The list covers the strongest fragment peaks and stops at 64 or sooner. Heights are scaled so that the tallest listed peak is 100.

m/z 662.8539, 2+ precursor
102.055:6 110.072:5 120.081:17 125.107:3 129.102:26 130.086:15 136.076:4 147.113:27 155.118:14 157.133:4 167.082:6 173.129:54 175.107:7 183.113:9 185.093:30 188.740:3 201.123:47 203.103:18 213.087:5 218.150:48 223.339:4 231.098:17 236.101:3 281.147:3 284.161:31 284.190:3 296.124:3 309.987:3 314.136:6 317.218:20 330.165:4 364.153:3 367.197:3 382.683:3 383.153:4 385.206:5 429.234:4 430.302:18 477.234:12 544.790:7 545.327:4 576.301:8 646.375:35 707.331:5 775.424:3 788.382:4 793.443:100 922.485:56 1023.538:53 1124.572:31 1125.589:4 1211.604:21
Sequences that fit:
#1 LSTTEFTDLVAK: 99%
Mods: none
Formula: C59H97N13O21
Cleavages seen: 11 of 11
Species: Nitrososphaera viennensis
Measured neutral mass: 1323.693 Da
Order taken from the database: none
Fragment annotation: 102.06 = immonium E | 120.08 = immonium F | 129.10 = y1-H2O | 130.09 = y1-NH3 | 147.11 = y1 | 173.13 = a2 | 175.11 = int(TT-CO) | 183.11 = b2-H2O | 185.09 = int(TT-H2O) | 201.12 = b2 | 203.10 = int(TT) | 213.09 = int(TE-H2O) | 218.15 = y2 | 231.10 = int(TE) | 284.16 = b3-H2O | 317.22 = y3 | 330.17 = int(TDL) | 385.21 = b4-H2O | 429.23 = int(TDLV) | 430.30 = y4 | 477.23 = int(FTDL) | 545.33 = y5 | 646.38 = y6 | 775.42 = y7-H2O | 793.44 = y7 | 922.49 = y8 | 1023.54 = y9 | 1124.57 = y10 | 1211.60 = y11

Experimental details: The sample material stems from Nitrososphaera viennensis EN76. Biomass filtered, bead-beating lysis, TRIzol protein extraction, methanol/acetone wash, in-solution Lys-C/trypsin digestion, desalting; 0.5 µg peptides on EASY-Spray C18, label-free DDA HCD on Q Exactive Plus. Sample conditions: strain: EN76; material: cells; treatment: copper limitation (TETA chelator); time: 13 days; extract: TRIzol protein extract. The digestion used trypsin. Spectra were acquired on Q Exactive Plus. The software merged each recognised isotope cluster into one peak at charge 1.